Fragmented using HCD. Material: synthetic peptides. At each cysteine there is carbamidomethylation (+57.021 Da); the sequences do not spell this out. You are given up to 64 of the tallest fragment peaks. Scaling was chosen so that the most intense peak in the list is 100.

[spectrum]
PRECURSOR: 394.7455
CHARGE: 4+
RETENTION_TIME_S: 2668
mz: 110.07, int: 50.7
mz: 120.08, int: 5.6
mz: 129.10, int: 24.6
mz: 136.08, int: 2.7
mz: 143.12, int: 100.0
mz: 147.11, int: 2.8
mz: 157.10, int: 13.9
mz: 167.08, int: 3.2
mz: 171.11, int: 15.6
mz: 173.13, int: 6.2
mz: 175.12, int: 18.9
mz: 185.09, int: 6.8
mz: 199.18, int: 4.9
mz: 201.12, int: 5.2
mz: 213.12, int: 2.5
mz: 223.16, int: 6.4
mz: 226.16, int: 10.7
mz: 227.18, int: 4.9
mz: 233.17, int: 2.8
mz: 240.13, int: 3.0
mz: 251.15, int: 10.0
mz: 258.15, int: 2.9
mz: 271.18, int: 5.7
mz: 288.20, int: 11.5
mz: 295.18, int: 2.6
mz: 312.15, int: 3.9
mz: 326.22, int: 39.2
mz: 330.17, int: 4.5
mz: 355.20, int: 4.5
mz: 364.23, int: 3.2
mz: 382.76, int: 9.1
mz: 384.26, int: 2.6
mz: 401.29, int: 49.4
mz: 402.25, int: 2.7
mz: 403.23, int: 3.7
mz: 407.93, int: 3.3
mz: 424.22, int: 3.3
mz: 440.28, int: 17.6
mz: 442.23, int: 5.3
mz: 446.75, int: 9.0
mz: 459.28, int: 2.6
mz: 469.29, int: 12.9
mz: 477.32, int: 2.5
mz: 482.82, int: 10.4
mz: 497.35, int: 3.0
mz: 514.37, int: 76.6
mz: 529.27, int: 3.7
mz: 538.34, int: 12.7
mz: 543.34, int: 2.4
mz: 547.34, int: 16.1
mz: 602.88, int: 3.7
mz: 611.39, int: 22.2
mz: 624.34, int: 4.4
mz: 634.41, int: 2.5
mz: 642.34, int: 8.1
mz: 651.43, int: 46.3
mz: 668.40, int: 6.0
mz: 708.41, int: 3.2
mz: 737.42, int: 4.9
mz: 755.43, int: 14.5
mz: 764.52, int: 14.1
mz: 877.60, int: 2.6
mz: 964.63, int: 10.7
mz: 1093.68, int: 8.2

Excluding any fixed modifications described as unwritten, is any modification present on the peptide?
No, none.

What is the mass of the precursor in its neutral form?
Subtract 1.00728 from the m/z and multiply the result by 4: 1574.953 Da.

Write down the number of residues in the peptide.
The peptide is 14 residues long.

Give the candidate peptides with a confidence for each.
GLSPKESLLHLLIR 0.99

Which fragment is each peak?
175.12 (y1), 288.20 (y2), 401.29 (y3), 514.37 (y4), 651.43 (y5), 326.22 (y5²⁺), 764.52 (y6), 382.76 (y6²⁺), 877.60 (y7), 964.63 (y8), 482.82 (y8²⁺), 1093.68 (y9), 547.34 (y9²⁺), 611.39 (y10²⁺), 407.93 (y10³⁺), 440.28 (y11³⁺), 469.29 (y12³⁺), 171.11 (b2), 258.15 (b3), 355.20 (b4), 271.18 (y2-NH3), 384.26 (y3-NH3), 497.35 (y4-NH3), 634.41 (y5-NH3), 538.34 (y9-H2O²⁺), 602.88 (y10-NH3²⁺), 240.13 (b3-H2O), 143.12 (a2), 157.10 (int SP-CO), 167.08 (int SP-H2O), 173.13 (int LS-CO), 185.09 (int SP), 199.18 (int LL-CO), 201.12 (int LS), 223.16 (int LH-CO), 226.16 (int PK), 227.18 (int LL), 251.15 (int LH), 312.15 (int ESL-H2O), 330.17 (int ESL), 364.23 (int LLH), 442.23 (int SPKE), 477.32 (int LLHL), 668.40 (int PKESLL), 110.07 (Imm-H)